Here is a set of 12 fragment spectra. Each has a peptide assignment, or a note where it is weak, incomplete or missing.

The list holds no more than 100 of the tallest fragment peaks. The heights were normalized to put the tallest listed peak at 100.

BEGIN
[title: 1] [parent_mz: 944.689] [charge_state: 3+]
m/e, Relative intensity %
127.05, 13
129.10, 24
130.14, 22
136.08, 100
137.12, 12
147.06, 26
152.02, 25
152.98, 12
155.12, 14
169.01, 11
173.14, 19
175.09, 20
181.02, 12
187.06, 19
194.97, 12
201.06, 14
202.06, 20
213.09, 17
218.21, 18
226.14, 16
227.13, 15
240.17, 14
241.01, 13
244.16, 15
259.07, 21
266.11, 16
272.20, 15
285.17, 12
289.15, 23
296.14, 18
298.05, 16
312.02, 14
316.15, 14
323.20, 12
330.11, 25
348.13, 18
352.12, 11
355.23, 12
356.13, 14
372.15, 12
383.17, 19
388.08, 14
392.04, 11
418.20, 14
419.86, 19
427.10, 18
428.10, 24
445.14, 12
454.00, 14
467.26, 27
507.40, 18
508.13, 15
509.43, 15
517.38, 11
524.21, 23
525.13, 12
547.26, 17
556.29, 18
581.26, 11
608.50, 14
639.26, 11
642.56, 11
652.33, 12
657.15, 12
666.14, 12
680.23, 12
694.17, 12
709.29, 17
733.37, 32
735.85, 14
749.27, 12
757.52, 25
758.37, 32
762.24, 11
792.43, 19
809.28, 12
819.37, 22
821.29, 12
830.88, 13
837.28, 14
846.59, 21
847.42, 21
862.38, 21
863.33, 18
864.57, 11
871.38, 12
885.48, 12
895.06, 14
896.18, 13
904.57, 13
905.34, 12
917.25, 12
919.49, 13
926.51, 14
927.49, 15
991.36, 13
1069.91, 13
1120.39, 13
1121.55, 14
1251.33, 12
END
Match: no confident match
Neutral mass: 2831.045 Da

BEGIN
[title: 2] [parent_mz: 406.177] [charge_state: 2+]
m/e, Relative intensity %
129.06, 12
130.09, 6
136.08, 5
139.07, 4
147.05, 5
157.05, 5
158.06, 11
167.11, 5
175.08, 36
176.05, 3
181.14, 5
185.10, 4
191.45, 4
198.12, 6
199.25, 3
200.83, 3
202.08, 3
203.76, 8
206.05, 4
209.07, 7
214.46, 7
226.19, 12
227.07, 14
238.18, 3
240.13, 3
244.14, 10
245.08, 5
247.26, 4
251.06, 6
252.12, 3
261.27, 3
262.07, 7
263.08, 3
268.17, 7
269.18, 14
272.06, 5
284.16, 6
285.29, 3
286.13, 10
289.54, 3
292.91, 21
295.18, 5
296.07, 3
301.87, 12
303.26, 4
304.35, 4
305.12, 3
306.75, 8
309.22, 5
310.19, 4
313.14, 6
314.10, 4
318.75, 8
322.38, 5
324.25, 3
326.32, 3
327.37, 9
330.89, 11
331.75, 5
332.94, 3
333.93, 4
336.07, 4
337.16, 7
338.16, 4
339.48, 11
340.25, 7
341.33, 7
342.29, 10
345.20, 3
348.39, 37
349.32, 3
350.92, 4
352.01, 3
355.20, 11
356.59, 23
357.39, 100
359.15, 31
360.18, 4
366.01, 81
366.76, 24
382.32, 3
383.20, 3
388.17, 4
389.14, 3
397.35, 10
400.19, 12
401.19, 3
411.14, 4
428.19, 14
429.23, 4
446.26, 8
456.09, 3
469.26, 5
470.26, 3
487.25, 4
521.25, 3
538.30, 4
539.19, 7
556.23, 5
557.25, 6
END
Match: AGGT(ph)NGVR 0.75; S(ph)SSPQPK isolated at M+1 0.10
More than one sequence is compatible with the scan.
Neutral mass: 810.339 Da
Ion assignments (best match): parent-H3PO4++ at 357.39, y1 at 175.08, b2 at 129.06, y3 at 330.89, a3 or y1-NH3 at 158.06, parent-H2O++ at 397.35, y6++ at 342.29, b7-H3PO4 at 539.19

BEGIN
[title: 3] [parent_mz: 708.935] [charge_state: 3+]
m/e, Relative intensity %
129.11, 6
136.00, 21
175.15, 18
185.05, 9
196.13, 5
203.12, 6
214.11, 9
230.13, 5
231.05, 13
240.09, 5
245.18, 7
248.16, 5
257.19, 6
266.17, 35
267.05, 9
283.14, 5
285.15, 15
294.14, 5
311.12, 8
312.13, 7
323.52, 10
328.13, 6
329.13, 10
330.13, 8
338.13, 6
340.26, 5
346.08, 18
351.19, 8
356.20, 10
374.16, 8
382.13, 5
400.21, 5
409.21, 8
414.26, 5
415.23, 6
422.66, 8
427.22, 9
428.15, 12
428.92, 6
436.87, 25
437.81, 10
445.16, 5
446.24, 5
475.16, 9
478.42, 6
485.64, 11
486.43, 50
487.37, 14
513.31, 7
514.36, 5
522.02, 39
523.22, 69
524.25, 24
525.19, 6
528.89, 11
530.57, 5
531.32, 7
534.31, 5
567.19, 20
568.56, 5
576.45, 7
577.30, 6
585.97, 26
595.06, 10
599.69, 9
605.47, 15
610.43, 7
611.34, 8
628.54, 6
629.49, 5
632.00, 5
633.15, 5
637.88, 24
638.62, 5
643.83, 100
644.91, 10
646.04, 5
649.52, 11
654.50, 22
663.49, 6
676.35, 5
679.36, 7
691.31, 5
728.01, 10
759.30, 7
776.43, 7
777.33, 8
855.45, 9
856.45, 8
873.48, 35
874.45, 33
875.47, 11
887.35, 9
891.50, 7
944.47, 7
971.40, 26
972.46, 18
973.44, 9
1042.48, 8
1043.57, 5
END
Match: unknown
Neutral mass: 2123.783 Da

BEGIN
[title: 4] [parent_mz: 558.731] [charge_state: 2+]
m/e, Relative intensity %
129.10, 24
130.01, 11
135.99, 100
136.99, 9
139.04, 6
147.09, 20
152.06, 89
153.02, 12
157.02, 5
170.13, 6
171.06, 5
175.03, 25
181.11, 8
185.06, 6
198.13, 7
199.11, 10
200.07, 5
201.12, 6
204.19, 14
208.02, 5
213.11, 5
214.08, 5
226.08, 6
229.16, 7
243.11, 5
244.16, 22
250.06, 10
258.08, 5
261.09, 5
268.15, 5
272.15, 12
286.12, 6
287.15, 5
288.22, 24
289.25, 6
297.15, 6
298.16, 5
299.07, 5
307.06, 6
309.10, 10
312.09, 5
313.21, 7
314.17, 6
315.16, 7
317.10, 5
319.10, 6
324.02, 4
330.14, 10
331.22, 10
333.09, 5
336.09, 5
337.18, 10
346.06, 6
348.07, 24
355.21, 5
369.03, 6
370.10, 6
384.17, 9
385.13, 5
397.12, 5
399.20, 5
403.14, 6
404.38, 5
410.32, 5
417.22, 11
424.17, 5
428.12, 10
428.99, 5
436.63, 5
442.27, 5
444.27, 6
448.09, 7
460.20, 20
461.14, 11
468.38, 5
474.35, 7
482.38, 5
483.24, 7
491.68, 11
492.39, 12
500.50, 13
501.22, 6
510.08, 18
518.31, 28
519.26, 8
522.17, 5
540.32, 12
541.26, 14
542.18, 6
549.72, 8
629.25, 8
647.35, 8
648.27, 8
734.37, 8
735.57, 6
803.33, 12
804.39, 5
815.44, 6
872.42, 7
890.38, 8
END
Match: QSSS(ph)ETELR 0.55; QSS(ph)SETELR 0.35; QS(ph)SSETELR 0.10
Positional isomers that this scan does not fully resolve.
Neutral mass: 1115.447 Da
Ion assignments (best match): y4 at 518.31, y1 at 175.03, y2 at 288.22, parent-H3PO4++ at 510.08, y7-H3PO4 at 803.33, y3 at 417.22, b2-NH3 at 199.11, y4 13C at 519.26, y5 at 647.35, y8-H3PO4 at 890.38, b2-H2O at 198.13, b3-NH3 at 286.12, y7-H3PO4 13C at 804.39

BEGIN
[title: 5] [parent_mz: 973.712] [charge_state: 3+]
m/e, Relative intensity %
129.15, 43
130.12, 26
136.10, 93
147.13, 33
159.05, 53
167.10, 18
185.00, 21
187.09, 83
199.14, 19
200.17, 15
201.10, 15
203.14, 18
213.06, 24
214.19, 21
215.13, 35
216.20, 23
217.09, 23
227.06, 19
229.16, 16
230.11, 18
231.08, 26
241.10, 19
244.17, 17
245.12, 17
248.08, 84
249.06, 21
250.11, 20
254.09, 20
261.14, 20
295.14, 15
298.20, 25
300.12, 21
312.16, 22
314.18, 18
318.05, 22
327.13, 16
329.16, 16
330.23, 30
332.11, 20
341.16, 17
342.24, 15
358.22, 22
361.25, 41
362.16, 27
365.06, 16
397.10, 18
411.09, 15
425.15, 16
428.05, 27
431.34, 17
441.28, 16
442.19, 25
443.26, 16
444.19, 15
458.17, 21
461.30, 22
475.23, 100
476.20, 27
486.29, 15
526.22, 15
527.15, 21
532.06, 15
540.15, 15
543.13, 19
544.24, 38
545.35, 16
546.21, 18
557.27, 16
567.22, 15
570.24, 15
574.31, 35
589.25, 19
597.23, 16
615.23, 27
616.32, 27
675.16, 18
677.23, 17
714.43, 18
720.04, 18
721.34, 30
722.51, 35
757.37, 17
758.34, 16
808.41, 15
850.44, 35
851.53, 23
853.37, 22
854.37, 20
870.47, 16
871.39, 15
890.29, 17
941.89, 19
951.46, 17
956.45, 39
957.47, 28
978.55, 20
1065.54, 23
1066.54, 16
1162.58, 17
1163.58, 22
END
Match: DVM(ox)S(ph)DETNNEETES(ph)PSQEFVNITK 0.50; DVM(ox)SDETNNEET(ph)ES(ph)PSQEFVNITK 0.25; DVM(ox)SDET(ph)NNEETES(ph)PSQEFVNITK 0.15; DVM(ox)S(ph)DETNNEET(ph)ESPSQEFVNITK 0.05
Positional isomers that this scan does not fully resolve.
Neutral mass: 2918.114 Da
Ion assignments (best match): y4 at 475.23, y2 at 248.08, a2 at 187.09, y1-H2O at 129.15, y3 at 361.25, y5 at 574.31, y7 at 850.44, b12-H2O++ at 722.51, b2 at 215.13, y1 at 147.13, y6 at 721.34, y4 13C at 476.20, y2-NH3 at 231.08, y7 13C at 851.53, y9 at 1065.54, y8 at 978.55, y2-H2O at 230.11, b5-H3PO4 at 546.21, y10 at 1162.58, b8-H3PO4 at 890.29, y9 13C at 1066.54, y5-NH3 at 557.27

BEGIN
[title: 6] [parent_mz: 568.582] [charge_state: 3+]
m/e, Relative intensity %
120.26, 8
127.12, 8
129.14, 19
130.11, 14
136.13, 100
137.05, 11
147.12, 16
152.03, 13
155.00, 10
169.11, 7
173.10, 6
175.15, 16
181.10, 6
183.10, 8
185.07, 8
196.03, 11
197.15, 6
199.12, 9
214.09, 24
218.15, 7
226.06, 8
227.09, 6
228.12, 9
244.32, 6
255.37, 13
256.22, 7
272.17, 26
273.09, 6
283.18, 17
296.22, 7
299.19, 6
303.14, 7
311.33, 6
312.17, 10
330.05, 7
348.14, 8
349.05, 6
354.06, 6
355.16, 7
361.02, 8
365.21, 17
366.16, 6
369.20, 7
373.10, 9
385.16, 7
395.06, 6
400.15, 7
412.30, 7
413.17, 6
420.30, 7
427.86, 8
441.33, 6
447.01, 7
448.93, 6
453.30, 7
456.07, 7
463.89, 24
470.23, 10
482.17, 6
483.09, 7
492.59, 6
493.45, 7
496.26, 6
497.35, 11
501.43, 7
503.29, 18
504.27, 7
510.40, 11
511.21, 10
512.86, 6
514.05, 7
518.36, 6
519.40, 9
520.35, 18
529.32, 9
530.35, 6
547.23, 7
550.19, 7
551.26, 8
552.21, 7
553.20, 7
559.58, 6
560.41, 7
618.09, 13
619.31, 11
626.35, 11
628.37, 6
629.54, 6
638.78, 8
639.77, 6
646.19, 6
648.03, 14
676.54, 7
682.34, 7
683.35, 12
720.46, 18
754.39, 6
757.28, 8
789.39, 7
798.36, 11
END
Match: SS(ph)GGTPLHS(ph)PLHTPR 0.55; S(ph)SGGTPLHS(ph)PLHTPR 0.35; SSGGT(ph)PLHS(ph)PLHTPR 0.10
Positional isomers that this scan does not fully resolve.
Neutral mass: 1702.724 Da
Ion assignments (best match): b4-H3PO4++ or y2++ at 136.13, y2 at 272.17, y8-H3PO4++ at 463.89, b3-H3PO4 at 214.09, y9-H3PO4++ at 520.35, y6 at 720.46, y1 at 175.15, y12-H3PO4++ at 648.03, y10++ at 618.09, y4 at 510.40, b5 at 470.23, b3 or y5++ at 312.17, b4 at 369.20

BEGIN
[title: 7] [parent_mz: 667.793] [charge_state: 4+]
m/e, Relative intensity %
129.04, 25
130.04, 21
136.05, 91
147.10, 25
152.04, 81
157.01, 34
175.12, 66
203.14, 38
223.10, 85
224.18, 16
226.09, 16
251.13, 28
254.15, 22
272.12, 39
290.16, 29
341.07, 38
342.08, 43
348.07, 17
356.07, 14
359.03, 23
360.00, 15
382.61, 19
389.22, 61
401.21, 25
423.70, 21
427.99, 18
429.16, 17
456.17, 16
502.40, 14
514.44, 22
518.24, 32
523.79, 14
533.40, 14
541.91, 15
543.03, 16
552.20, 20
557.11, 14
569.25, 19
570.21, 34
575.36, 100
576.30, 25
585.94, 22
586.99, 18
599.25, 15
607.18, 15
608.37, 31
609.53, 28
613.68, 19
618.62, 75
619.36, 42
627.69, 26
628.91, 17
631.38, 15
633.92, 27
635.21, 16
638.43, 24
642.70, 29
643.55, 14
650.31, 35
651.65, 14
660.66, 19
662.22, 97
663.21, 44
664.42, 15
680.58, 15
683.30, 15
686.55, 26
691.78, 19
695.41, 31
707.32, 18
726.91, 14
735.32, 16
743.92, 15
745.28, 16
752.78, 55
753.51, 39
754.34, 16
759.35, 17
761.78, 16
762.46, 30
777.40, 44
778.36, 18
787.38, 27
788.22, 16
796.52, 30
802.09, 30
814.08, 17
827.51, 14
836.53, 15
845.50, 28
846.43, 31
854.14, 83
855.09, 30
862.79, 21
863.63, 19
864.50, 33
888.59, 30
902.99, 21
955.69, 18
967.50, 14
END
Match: RPKPERPPS(ph)TSSSDSDSDSGEVDR 0.35; RPKPERPPSTS(ph)SSDSDSDSGEVDR 0.20; RPKPERPPSTSS(ph)SDSDSDSGEVDR 0.15; RPKPERPPST(ph)SSSDSDSDSGEVDR 0.15
Positional isomers that this scan does not fully resolve.
Neutral mass: 2667.143 Da
Ion assignments (best match): y5 at 575.36, y6 at 662.22, b16-H3PO4++ at 854.14, y1 at 175.12, y3 at 389.22, y7 at 777.40, y6 13C at 663.21, y1-H2O at 157.01, y8 at 864.50, y4 at 518.24, b13-H3PO4++ at 695.41, b5 at 608.37, b15-H3PO4++ at 796.52, b14++ at 802.09, y2 at 290.16, b15++ at 845.50, y5 13C at 576.30, a1 at 129.04, b9-H3PO4++ at 514.44, b2 at 254.15, b16++ at 902.99, y7 13C at 778.36, y7-H2O at 759.35, a2 at 226.09

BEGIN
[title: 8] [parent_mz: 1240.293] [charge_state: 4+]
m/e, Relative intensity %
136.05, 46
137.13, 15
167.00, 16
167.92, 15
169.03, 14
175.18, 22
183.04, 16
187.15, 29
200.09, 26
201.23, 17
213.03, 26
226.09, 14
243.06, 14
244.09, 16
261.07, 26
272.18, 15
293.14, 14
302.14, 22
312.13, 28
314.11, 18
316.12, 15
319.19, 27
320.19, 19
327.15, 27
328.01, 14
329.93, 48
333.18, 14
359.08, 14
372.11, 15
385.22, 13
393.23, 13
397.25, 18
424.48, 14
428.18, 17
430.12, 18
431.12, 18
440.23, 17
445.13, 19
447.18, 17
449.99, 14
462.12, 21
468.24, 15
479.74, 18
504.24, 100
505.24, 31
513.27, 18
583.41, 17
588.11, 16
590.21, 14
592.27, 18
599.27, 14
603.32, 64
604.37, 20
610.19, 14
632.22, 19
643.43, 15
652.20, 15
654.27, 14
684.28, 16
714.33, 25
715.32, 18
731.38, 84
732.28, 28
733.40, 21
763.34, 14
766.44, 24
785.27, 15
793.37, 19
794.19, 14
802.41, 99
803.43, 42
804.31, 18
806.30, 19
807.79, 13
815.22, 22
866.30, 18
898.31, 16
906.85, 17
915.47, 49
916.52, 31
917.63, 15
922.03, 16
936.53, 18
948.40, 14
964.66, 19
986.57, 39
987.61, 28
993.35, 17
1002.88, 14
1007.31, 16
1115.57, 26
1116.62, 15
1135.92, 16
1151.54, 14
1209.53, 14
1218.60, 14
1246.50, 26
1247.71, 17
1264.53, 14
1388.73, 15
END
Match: no reliable match
Neutral mass: 4957.143 Da

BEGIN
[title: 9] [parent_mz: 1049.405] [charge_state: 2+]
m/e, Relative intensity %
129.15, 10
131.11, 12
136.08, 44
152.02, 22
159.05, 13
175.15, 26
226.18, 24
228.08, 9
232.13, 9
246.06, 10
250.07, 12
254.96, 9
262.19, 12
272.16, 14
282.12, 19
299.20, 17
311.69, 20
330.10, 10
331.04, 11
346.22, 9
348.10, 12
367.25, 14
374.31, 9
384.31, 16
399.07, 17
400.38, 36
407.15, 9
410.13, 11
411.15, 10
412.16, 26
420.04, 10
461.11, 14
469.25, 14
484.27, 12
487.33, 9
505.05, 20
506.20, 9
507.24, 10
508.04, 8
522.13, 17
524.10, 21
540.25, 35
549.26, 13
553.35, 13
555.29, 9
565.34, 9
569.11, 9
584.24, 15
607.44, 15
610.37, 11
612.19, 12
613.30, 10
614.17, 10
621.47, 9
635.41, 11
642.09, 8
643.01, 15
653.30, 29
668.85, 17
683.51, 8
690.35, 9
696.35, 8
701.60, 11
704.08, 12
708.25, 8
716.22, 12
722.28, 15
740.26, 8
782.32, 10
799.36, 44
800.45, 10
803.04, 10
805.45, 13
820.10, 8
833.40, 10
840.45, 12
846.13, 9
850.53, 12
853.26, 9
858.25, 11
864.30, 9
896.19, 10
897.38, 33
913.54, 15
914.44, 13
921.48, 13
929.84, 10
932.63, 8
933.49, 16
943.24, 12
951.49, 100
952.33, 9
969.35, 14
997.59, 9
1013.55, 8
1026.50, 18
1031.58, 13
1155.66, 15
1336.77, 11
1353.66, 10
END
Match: SASSDTS(ph)EELNSQDS(ph)PKR 0.50; SASS(ph)DTSEELNSQDS(ph)PKR 0.25; SASSDT(ph)SEELNSQDS(ph)PKR 0.15; SAS(ph)SDTSEELNSQDS(ph)PKR 0.05
Positional isomers that this scan does not fully resolve.
Neutral mass: 2096.795 Da
Ion assignments (best match): y7-H3PO4 at 799.36, y3 at 400.38, y7 at 897.38, y1 at 175.15, y9-H3PO4 at 1026.50, y5-H3PO4 at 584.24, y10-H3PO4 at 1155.66, y8-H3PO4 or b17-H3PO4++ at 913.54, y4-H3PO4 at 469.25, b6 at 549.26, b2 at 159.05, b7 at 716.22, a2 at 131.11, b3 at 246.06, y7-H3PO4 13C at 800.45, b3-H2O at 228.08

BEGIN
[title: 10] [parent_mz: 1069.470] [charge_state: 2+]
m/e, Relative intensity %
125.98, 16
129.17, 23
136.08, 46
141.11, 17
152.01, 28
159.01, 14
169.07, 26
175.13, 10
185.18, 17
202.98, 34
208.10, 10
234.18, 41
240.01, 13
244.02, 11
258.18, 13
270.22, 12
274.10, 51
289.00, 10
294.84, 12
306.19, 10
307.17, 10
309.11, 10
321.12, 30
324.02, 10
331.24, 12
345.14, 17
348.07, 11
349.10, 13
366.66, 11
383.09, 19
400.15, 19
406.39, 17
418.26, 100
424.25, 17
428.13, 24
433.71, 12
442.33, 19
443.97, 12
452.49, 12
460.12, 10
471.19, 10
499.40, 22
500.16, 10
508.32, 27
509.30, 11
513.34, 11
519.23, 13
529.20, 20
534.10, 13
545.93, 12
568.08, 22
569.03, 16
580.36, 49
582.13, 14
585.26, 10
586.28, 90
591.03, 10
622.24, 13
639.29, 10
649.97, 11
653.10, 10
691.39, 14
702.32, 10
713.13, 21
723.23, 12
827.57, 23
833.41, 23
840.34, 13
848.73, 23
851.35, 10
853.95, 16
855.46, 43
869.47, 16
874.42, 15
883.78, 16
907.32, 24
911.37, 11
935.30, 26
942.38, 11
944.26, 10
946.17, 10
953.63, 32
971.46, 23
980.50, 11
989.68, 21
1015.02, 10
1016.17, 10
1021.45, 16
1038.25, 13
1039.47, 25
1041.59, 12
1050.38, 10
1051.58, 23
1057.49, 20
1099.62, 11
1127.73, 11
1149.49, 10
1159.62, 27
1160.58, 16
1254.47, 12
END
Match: SDAAPAASDS(ph)KPSSAEPAPSSK 0.70; SDAAPAAS(ph)DSKPSSAEPAPSSK 0.30
Positional isomers that this scan does not fully resolve.
Neutral mass: 2136.925 Da
Ion assignments (best match): y4 at 418.26, y6 at 586.28, b3 at 274.10, b10-H3PO4 or y9-H2O at 855.46, y2 at 234.18, b2 at 202.98, y3 at 321.12, b10-H2O at 935.30, y11-H2O at 1039.47, y11 at 1057.49, b5 at 442.33, b5-H2O at 424.25, b4 at 345.14, b14-H3PO4 at 1254.47, b6 at 513.34, a2 at 175.13

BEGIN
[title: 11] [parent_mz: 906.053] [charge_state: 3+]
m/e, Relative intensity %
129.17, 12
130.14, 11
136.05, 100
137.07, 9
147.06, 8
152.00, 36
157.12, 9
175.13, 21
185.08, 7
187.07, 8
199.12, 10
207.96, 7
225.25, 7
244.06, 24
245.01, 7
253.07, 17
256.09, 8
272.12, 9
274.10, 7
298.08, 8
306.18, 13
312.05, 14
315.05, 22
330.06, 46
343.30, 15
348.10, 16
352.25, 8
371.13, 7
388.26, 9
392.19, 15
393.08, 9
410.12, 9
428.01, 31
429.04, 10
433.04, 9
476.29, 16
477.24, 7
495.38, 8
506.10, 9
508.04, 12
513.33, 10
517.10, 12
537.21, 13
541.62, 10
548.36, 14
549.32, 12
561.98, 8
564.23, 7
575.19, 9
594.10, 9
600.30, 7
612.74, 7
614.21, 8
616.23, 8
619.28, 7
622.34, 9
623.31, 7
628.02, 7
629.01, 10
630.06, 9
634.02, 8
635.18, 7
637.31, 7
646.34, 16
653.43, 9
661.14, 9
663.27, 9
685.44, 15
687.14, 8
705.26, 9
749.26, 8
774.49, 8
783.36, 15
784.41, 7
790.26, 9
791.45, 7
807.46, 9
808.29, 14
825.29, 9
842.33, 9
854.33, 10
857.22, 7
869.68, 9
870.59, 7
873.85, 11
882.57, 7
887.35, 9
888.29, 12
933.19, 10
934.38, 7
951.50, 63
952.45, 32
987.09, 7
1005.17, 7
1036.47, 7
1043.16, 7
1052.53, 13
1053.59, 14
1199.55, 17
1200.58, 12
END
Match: NSS(ph)PRS(ph)PTNSSEIFTPAHEENVR 0.25; NS(ph)SPRS(ph)PTNSSEIFTPAHEENVR 0.15; NSSPRS(ph)PT(ph)NSSEIFTPAHEENVR 0.10; NSSPRS(ph)PTNSS(ph)EIFTPAHEENVR 0.05
Positional isomers that this scan does not fully resolve.
Neutral mass: 2715.137 Da
Ion assignments (best match): b3-H3PO4++ at 136.05, y8 at 951.50, y8 13C at 952.45, y7++ at 428.01, y1 at 175.13, y10 at 1199.55, y5 at 646.34, y8++ at 476.29, y6++ at 392.19, y6 at 783.36, y9 at 1052.53, y10 13C at 1200.58, y7 at 854.33, b5 at 622.34, y3 at 388.26, y1-H2O at 157.12, y2-H2O at 256.09, y10++ at 600.30, y6 13C at 784.41, b18-H3PO4++ at 987.09, y2 at 274.10, y3-NH3 at 371.13

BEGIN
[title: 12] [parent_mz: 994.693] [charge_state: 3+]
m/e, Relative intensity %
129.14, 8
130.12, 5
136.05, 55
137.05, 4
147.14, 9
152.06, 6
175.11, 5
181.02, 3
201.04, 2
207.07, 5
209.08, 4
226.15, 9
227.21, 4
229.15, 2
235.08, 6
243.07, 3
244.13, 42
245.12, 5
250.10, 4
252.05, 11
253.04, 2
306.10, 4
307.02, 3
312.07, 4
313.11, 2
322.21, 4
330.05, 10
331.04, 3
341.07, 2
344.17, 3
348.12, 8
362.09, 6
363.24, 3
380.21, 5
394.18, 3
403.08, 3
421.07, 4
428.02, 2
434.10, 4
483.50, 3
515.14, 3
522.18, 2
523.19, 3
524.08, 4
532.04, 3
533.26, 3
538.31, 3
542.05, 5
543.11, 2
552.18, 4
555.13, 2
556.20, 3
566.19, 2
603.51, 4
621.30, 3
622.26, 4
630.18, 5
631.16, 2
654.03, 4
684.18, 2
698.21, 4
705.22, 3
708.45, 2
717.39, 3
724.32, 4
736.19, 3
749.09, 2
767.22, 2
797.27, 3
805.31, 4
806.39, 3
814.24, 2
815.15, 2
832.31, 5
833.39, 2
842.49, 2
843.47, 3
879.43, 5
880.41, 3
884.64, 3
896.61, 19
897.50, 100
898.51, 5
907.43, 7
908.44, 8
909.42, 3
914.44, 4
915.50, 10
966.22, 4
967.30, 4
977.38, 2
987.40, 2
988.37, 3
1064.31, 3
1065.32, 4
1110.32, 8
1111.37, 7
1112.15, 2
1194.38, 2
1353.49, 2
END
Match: HNQGDS(ph)DDDVEEAHPMDGNDSDYDPK 0.98
Chemical formula: C115H165N34O56PS; Neutral mass: 2981.057 Da
Ion assignments: imm Y at 136.05, y2 at 244.13, b2 at 252.05, y2-H2O at 226.15, y1 at 147.14, b3 at 380.21, b5 at 552.18, b10-H3PO4 at 1065.32, y6 at 724.32, b9 at 1064.31, b7-H3PO4 at 736.19, b6-H3PO4 at 621.30, b11-H3PO4 at 1194.38, y12 at 1353.49, y4 at 522.18

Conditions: The sample comes from Mus musculus. Mass spectrometer: Orbitrap Fusion Lumos. The fragment scans are low resolution (about ±0.5 m/z).